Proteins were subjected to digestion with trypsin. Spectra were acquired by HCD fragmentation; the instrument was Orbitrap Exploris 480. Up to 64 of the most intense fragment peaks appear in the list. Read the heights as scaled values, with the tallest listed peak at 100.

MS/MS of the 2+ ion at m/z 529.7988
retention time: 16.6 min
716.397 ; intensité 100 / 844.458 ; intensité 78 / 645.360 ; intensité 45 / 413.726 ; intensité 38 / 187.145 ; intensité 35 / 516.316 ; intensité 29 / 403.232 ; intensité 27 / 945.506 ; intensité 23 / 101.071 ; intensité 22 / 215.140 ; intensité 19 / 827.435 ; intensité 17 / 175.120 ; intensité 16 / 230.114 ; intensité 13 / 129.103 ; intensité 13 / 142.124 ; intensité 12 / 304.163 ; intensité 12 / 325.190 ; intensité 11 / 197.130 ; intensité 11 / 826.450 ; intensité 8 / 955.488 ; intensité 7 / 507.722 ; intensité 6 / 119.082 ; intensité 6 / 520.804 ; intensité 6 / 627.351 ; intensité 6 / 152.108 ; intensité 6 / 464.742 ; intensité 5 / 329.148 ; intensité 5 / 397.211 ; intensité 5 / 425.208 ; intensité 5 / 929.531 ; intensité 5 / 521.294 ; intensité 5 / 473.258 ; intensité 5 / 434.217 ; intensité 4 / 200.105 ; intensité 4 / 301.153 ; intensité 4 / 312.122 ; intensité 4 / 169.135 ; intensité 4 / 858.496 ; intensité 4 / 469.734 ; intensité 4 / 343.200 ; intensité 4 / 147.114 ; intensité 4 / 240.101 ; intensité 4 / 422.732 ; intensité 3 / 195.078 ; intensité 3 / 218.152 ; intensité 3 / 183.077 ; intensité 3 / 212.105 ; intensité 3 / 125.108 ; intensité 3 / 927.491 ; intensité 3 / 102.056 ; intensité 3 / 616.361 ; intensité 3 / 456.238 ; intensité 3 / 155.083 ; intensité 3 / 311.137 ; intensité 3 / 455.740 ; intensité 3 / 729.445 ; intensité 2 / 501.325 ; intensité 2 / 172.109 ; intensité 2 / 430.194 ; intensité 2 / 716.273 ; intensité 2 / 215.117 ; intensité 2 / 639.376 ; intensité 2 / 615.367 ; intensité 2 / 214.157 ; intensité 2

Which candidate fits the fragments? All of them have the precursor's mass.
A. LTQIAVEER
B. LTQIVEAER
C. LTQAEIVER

Chosen: C (LTQAEIVER).

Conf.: firm
What each peak is:
m/z 101.071: immonium Q
m/z 102.056: immonium E
m/z 172.109: internal QA-CO
m/z 175.120: y1
m/z 187.145: a2
m/z 197.130: b2-H2O
m/z 200.105: internal QA
m/z 212.105: internal TQ-H2O
m/z 215.140: b2
m/z 230.114: internal TQ
m/z 301.153: internal TQA
m/z 304.163: y2
m/z 311.137: internal QAE-H2O
m/z 325.190: b3-H2O
m/z 329.148: internal QAE
m/z 343.200: b3
m/z 397.211: b4-NH3
m/z 403.232: y3
m/z 413.726: y7-H2O++
m/z 422.732: y7++
m/z 430.194: internal TQAE
m/z 464.742: y8-NH3++
m/z 473.258: y8++
m/z 516.316: y4
m/z 627.351: y5-H2O
m/z 645.360: y5
m/z 716.397: y6
m/z 826.450: y7-H2O
m/z 827.435: y7-NH3
m/z 844.458: y7
m/z 927.491: y8-H2O
m/z 945.506: y8